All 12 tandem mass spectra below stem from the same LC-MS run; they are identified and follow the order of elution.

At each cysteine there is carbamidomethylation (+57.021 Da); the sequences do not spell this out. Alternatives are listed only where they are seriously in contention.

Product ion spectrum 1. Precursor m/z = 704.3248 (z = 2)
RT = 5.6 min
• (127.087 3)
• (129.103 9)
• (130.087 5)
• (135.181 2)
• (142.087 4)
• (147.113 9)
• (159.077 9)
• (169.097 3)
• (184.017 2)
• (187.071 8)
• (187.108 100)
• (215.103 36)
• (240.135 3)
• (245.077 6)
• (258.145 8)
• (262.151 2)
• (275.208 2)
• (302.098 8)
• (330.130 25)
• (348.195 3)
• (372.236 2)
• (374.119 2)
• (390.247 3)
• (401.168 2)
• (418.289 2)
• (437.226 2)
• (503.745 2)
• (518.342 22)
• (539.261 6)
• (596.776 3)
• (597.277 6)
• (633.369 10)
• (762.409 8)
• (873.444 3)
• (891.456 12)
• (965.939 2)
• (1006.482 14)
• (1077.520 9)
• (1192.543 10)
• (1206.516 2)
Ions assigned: y1 +K = 147.113 | y2 +K = 275.208 | y4 +SR = 518.342 | y5 +D = 633.369 | y6 +E = 762.409 | y7 +E = 891.456 | y8 +D = 1006.482 | y8²⁺ = 503.745 | y9 +A = 1077.520 | y9²⁺ = 539.261 | y10 +D = 1192.543 | y10²⁺ = 596.776 | b2 +DV = 215.103 | b3 +D = 330.130 | b4 +A = 401.168 | y1-H2O = 129.103 | y1-NH3 = 130.087 | y7-H2O = 873.444 | y7-H2O²⁺ = 437.226 | a2 = 187.108 | DA-CO internal = 159.077 | DA internal = 187.071 | DE internal = 245.077 | DAD internal = 302.098 | SRK internal = 372.236 | DEE internal = 374.119 | y10²⁺ iso1 = 597.277
Leading candidate: DVDADEEDSRKK at M+1 (0.99)

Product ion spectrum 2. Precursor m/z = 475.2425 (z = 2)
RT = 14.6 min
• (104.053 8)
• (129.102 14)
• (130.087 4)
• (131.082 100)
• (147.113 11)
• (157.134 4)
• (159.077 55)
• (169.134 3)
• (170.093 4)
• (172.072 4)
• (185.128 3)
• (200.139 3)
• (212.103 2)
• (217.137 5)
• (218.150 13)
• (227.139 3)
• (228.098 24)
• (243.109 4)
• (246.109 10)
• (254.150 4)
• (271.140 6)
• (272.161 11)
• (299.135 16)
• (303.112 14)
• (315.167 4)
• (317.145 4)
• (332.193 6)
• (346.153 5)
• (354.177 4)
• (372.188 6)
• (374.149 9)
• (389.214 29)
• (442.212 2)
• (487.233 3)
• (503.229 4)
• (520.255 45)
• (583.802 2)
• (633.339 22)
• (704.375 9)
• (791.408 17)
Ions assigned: y1 +K = 147.113 | y2 +A = 218.150 | y3 +N = 332.193 | y4 +G = 389.214 | y5 +M = 520.255 | y6 +I = 633.339 | y7 +A = 704.375 | y8 +S = 791.408 | b2 +SA = 159.077 | b3 +S = 246.109 | b4 +A = 317.145 | y1-H2O = 129.102 | y1-NH3 = 130.087 | y2-H2O = 200.139 | y3-NH3 = 315.167 | y4-NH3 = 372.188 | y5-NH3 = 503.229 | b3-H2O = 228.098 | b4-H2O = 299.135 | a2 = 131.082 | AI-CO internal = 157.134 | GN internal = 172.072 | AI internal = 185.128 | GNA internal = 243.109 | SAI-H2O internal = 254.150 | SAI internal = 272.161 | MGN internal = 303.112 | MGNA internal = 374.149 | Imm-M = 104.053
Leading candidate: SASAIMGNAK (0.99)

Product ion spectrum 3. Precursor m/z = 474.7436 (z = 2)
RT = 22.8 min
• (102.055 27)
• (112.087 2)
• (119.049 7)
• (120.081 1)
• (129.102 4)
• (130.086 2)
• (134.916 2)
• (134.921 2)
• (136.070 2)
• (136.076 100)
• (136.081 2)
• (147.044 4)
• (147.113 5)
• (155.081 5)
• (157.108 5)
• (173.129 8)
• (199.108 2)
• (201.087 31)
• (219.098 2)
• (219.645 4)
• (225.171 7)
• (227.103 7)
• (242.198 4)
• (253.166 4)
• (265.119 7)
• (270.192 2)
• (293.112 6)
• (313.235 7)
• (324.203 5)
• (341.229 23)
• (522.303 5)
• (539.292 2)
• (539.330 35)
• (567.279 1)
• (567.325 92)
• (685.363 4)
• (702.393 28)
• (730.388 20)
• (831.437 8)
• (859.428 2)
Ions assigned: y2 +EA = 219.098 | b2 +RL = 270.192 | b3 +A = 341.229 | b4²⁺ +P = 219.645 | b5 +E = 567.325 | b6 +Y = 730.388 | b7 +E = 859.428 | y2-H2O = 201.087 | b2-NH3 = 253.166 | b3-NH3 = 324.203 | a2 = 242.198 | a3 = 313.235 | a5 = 539.330 | a6 = 702.393 | a7 = 831.437 | PE-CO internal = 199.108 | PE internal = 227.103 | EY-CO internal = 265.119 | EY internal = 293.112 | Imm-E = 102.055 | Imm-R-NH3 = 112.087 | Imm-Y = 136.076
Leading candidate: RLAPEYEA (0.99)

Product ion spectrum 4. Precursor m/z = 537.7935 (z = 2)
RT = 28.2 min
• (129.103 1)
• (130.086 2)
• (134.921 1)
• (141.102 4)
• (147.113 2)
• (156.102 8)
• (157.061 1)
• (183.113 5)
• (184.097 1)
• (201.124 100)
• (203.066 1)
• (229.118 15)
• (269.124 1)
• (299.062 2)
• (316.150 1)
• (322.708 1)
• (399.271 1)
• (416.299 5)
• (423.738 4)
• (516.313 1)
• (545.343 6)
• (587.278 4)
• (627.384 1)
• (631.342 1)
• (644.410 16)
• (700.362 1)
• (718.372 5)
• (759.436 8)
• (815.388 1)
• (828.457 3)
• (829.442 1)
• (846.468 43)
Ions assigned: y1 +K = 147.113 | y3 +RL = 416.299 | y4 +E = 545.343 | y5 +V = 644.410 | y5²⁺ = 322.708 | y6 +D = 759.436 | y7 +S = 846.468 | y7²⁺ = 423.738 | b2 +DI = 229.118 | b3 +S = 316.150 | b7 = 815.388 | y1-H2O = 129.103 | y1-NH3 = 130.086 | y3-NH3 = 399.271 | y5-NH3 = 627.384 | y7-H2O = 828.457 | y7-NH3 = 829.442 | a2 = 201.124 | SD internal = 203.066
Leading candidate: DISDVERLK (0.99)

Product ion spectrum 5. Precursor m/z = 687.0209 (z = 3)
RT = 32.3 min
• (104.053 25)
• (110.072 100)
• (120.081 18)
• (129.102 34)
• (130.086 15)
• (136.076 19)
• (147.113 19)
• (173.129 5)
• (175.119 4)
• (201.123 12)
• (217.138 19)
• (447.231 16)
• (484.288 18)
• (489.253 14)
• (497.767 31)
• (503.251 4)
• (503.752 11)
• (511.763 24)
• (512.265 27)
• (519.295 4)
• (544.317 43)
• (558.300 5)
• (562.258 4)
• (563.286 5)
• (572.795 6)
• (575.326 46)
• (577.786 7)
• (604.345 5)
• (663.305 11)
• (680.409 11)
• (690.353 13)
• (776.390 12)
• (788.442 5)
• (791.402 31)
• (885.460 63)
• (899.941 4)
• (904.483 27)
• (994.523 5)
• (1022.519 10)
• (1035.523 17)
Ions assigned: y1 +K = 147.113 | y5 = 575.326 | y6 +D = 690.353 | y7 +T = 791.402 | y8 +L = 904.483 | y9 +M = 1035.523 | b7 = 885.460 | b8 +H = 1022.519 | b8²⁺ = 511.763 | y1-H2O = 129.102 | y1-NH3 = 130.086 | y5-NH3 = 558.300 | y10-H2O²⁺ = 577.786 | b4-NH3 = 512.265 | b8-NH3²⁺ = 503.251 | a2 = 217.138 | a8 = 994.523 | Imm-M = 104.053 | Imm-H = 110.072 | b8-NH3²⁺ iso1 = 503.752
Leading candidate: MLQRELNHMLTDTGNRK at M+2 (0.90)

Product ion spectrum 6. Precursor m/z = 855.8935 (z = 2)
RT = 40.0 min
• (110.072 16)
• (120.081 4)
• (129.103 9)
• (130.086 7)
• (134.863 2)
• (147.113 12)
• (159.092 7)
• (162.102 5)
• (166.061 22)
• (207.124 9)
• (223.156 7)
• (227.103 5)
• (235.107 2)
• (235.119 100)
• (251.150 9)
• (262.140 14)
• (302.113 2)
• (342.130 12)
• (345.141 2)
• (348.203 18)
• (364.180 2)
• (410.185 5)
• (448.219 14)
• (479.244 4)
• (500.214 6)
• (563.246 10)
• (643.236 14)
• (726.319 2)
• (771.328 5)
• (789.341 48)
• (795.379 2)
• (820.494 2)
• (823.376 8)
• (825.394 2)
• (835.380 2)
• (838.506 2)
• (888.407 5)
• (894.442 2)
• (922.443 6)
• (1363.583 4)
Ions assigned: y1 +K = 147.113 | y2 +D = 262.140 | y3 +W = 448.219 | y4 +D = 563.246 | y6 +PE = 789.341 | y7 +V = 888.407 | y11 = 1363.583 | b2 +PH = 235.119 | b3 +L = 348.203 | b4 +M = 479.244 | b7 +SQE = 823.376 | b8 +V = 922.443 | y1-H2O = 129.103 | y1-NH3 = 130.086 | y6-H2O = 771.328 | a2 = 207.124 | a7 = 795.379 | HL-CO internal = 223.156 | PE internal = 227.103 | HL internal = 251.150 | DW internal = 302.113 | PED internal = 342.130 | SQE internal = 345.141 | PEDWD internal = 643.236 | Imm-H = 110.072 | Imm-W = 159.092
Leading candidate: PHLMSQEVPEDWDK (0.99)

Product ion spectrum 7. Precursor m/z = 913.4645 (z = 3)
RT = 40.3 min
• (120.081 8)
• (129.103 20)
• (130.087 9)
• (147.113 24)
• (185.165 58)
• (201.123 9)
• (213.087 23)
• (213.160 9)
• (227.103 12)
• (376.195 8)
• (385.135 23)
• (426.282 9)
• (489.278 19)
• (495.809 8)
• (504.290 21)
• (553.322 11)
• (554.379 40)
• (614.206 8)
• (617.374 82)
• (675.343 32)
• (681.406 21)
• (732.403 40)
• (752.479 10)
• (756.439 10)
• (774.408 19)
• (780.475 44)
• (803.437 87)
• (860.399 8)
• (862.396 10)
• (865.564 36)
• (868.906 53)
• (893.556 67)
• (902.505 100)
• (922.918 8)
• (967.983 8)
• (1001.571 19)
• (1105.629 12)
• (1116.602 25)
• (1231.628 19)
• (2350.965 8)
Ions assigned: y1 +K = 147.113 | y4 +SNR = 504.290 | y5 +I = 617.374 | y6 +D = 732.403 | y7 +A = 803.437 | y8 +V = 902.505 | y9 +V = 1001.571 | y10 +D = 1116.602 | y11 +D = 1231.628 | y17²⁺ = 922.918 | b2 +VL = 213.160 | b4 +GR = 426.282 | b5 +K = 554.379 | b7 +PE = 780.475 | b8 +L = 893.556 | b9²⁺ +P = 495.809 | b10 +D = 1105.629 | b10²⁺ = 553.322 | b16²⁺ = 868.906 | b18²⁺ +VV = 967.983 | y1-H2O = 129.103 | y1-NH3 = 130.087 | b16-NH3²⁺ = 860.399 | a2 = 185.165 | a7 = 752.479 | a8 = 865.564 | IS internal = 201.123 | PD internal = 213.087 | PE internal = 227.103 | PDGD internal = 385.135 | PDGDND internal = 614.206
Leading candidate: VLGRKPELPDGDNDDDVVADISNRK at M+1 (0.99)

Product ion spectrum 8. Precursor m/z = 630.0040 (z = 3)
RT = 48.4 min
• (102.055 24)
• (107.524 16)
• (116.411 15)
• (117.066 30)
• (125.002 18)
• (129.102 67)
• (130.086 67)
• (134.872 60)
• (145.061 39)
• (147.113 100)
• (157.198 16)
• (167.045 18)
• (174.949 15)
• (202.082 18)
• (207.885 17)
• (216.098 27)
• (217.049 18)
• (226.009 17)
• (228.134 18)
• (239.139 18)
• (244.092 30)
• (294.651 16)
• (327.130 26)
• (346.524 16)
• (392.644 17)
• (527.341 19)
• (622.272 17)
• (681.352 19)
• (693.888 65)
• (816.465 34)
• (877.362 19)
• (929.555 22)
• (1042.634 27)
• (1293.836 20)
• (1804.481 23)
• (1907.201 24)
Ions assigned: y1 +K = 147.113 | y7 = 816.465 | y8 +L = 929.555 | y9 +L = 1042.634 | y12²⁺ +NET = 693.888 | b2 +GS = 145.061 | y1-H2O = 129.102 | y1-NH3 = 130.086 | a2 = 117.066 | Imm-E = 102.055
Leading candidate: GSNELNETLLQRINSAK at M+1 (0.90)

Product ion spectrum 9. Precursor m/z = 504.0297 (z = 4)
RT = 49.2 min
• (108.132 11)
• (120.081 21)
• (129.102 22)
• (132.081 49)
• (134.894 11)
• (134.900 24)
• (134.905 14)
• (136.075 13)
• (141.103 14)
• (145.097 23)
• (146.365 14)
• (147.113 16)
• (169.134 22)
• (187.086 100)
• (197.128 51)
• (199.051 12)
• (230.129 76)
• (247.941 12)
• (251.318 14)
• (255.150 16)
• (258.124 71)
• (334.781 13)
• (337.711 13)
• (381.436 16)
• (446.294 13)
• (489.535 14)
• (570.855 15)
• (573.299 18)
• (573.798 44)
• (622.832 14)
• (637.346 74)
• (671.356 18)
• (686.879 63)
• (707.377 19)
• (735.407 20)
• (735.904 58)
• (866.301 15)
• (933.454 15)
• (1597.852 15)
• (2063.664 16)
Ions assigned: y1 +K = 147.113 | y8 = 933.454 | y11²⁺ +ALR = 637.346 | y12²⁺ +V = 686.879 | y13²⁺ +P = 735.407 | b2 +AW = 258.124 | y1-H2O = 129.102 | a2 = 230.129 | y13²⁺ iso1 = 735.904
Leading candidate: AWITAPVALREGEDLSRK at M+1 (0.90)

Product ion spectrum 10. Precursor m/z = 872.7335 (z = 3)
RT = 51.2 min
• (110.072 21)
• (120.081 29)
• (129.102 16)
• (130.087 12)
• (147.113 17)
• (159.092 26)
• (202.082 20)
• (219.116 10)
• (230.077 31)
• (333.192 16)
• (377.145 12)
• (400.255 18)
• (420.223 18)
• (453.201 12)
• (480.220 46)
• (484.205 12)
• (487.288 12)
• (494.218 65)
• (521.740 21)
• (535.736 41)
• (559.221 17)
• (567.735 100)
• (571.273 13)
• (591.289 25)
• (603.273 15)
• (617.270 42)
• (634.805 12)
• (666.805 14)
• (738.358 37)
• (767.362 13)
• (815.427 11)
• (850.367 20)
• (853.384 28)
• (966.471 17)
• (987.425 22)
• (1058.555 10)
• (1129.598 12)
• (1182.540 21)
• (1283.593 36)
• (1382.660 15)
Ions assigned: y1 +K = 147.113 | y2 +W = 333.192 | y3 +S = 420.223 | y5 +GN = 591.289 | y6 +F = 738.358 | y7 +D = 853.384 | y8 +L = 966.471 | y10 +SE = 1182.540 | y11 +T = 1283.593 | y12 +V = 1382.660 | b2 +ND = 230.077 | b3 +F = 377.145 | b7 = 850.367 | b8 +H = 987.425 | b8²⁺ = 494.218 | b9²⁺ +M(ox) = 567.735 | b10²⁺ +V = 617.270 | b11²⁺ +V = 666.805 | y1-H2O = 129.102 | y1-NH3 = 130.087 | b9-NH3²⁺ = 559.221 | a2 = 202.082 | Imm-H = 110.072 | Imm-F = 120.081 | Imm-W = 159.092
Leading candidate: NDFTTRDHM(ox)VVTSELDFGNSWK at M+1 (0.99)

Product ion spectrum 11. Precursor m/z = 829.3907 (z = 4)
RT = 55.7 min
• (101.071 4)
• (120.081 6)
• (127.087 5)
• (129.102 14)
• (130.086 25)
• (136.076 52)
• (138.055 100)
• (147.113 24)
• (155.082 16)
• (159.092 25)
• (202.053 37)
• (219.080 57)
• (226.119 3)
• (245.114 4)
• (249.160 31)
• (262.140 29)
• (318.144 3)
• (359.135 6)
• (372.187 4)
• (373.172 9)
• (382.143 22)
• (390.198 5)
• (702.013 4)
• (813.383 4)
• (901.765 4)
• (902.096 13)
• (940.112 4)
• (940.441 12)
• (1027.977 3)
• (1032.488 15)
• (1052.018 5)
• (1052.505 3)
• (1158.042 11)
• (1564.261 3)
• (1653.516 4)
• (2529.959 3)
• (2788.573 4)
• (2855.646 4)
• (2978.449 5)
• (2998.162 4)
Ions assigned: y1 +K = 147.113 | y2 +D = 262.140 | y3 +Q = 390.198 | y18²⁺ = 1052.018 | y23³⁺ = 901.765 | y24³⁺ +D = 940.112 | b2 +AM(ox) = 219.080 | b3 +Y = 382.143 | y1-H2O = 129.102 | y1-NH3 = 130.086 | y2-NH3 = 245.114 | y3-H2O = 372.187 | y3-NH3 = 373.172 | b2-CH4SO = 155.082 | b3-CH4SO = 318.144 | DGW internal = 359.135 | Imm-Q = 101.071 | Imm-Y = 136.076 | Imm-W = 159.092 | y23³⁺ iso1 = 902.096 | y24³⁺ iso1 = 940.441
Leading candidate: AM(ox)YIDGWIEDGEVRMNPPRPETSYVQDK at M+2 (0.90)

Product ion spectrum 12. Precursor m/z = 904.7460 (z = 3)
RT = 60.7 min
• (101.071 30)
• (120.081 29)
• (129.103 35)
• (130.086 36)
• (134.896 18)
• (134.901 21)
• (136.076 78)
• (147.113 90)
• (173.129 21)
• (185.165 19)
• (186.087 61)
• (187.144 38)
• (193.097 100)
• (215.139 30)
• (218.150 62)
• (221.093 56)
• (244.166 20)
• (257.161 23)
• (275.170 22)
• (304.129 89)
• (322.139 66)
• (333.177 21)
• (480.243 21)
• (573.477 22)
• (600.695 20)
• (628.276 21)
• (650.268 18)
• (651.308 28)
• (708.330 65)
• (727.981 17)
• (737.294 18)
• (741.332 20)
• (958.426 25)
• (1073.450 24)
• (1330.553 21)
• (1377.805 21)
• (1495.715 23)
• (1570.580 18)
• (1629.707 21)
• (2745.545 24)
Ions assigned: y1 +K = 147.113 | y2 +A = 218.150 | y3 +D = 333.177 | y4 +F = 480.243 | y6 +GN = 651.308 | y7 +G = 708.330 | y9 +SY = 958.426 | y10 +D = 1073.450 | y12 +EQ = 1330.553 | b2 +GY = 221.093 | b3 +T = 322.139 | y1-H2O = 129.103 | y1-NH3 = 130.086 | b3-H2O = 304.129 | a2 = 193.097 | GQ internal = 186.087 | IT-CO internal = 187.144 | IT internal = 215.139 | Imm-Q = 101.071 | Imm-F = 120.081 | Imm-Y = 136.076
Leading candidate: GYTVGGDAM(ox)ITLGQEQDSYGGNFDAK at M+2 (0.85); else something unlisted (0.15)

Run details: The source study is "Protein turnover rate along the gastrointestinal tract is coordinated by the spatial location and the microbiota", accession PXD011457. The sample was prepared from Mus musculus. Sample conditions: treatment: germ-free. Protein digestion was performed with trypsin. The peptide ions were fragmented by HCD.